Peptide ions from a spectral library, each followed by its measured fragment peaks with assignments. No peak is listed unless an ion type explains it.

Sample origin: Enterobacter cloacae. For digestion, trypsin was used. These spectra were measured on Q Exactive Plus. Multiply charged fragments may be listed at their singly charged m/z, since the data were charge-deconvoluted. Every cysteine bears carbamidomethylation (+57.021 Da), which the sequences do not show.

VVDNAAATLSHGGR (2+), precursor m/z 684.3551
110.072	6	imm. H
158.092	7	y1-NH3
171.149	62	a2
175.119	15	y1
199.144	22	b2
230.078	7	internal DN
289.162	14	y3
301.114	9	internal DNA
314.171	9	b3
329.147	7	internal VDN
372.149	10	internal DNAA
400.181	12	internal VDNA
426.221	16	y4
428.220	4	b4
470.753	4	y10^2
499.253	17	b5
513.252	25	y5
527.768	6	y11^2
553.259	8	b6-NH3
560.280	27	b12-NH3^2
624.304	4	b7-NH3
626.335	29	y6
634.819	9	y13^2
675.845	7	precursor-NH3^2
727.386	54	y7
798.421	83	y8
851.450	4	y9-H2O
869.458	97	y9
940.484	18	y10
1054.535	14	y11
1152.540	6	y12-NH3
1169.567	100	y12
Conf.: secure

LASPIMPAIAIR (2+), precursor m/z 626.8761
104.053	3	imm. M
112.088	1	imm. R-NH3
141.066	2	internal AS-H2O
141.102	1	internal PA-CO
157.097	5	internal SP-CO
157.134	11	a2
159.077	3	internal AS
167.082	2	internal SP-H2O
169.098	2	internal PA
175.120	16	y1
183.150	19	internal PI-CO
185.093	8	internal SP
185.129	22	b2
211.145	24	internal PI
245.132	1	internal IM
254.150	3	b3-H2O
280.166	13	internal SPI-H2O
298.176	16	internal SPI
320.711	4	y6^2
342.183	5	internal PIM
353.219	3	internal PAIA
359.241	3	y3
369.216	2	b4
386.233	3	y7^2
429.218	5	internal SPIM
482.303	1	b5
534.819	2	y10^2
543.364	2	y5
640.416	100	y6
771.457	56	y7
884.542	17	y8
894.520	1	b9
981.596	43	y9
1050.615	4	y10-H2O
1068.629	11	y10
Conf.: secure

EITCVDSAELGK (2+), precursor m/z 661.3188
102.055	11	a1
129.103	21	y1-H2O
130.087	5	y1-NH3
133.044	15	imm. C(cam)
143.119	5	internal LG-CO
147.113	12	y1
159.077	4	internal SA
171.114	2	internal LG
186.125	4	y2-H2O
201.088	5	internal AE
204.134	29	y2
215.139	100	a2
225.123	12	b2-H2O
243.134	24	b2
262.086	25	internal TC
317.219	17	y3
326.172	19	b3-H2O
344.180	3	b3
361.155	5	internal TCV
403.149	6	internal DSAE
428.251	6	y4-H2O
446.263	23	y4
481.215	7	y9-NH3^2
486.200	5	b4-H2O
489.732	7	y9^2
517.296	5	y5
540.256	9	y10^2
604.331	28	y6
701.346	5	y7-H2O
719.359	81	y7
818.427	62	y8
978.458	39	y9
1079.502	65	y10
Conf.: secure

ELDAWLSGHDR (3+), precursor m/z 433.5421
102.056	28	a1
110.072	38	imm. H
158.093	6	y1-NH3
159.092	81	imm. W
175.119	42	y1
214.107	3	y3^2
215.140	34	a2
225.124	21	b2-H2O
242.617	3	y4^2
243.134	7	b2
282.119	3	internal SGH
286.131	17	y5^2
340.150	20	b3-H2O
342.677	17	y6^2
373.152	11	internal DAW
411.189	3	b4-H2O
471.233	3	y8^2
484.229	22	y4
571.260	100	y5
667.318	3	y6-NH3
684.344	62	y6
853.398	31	y7-NH3
870.426	13	y7
Conf.: secure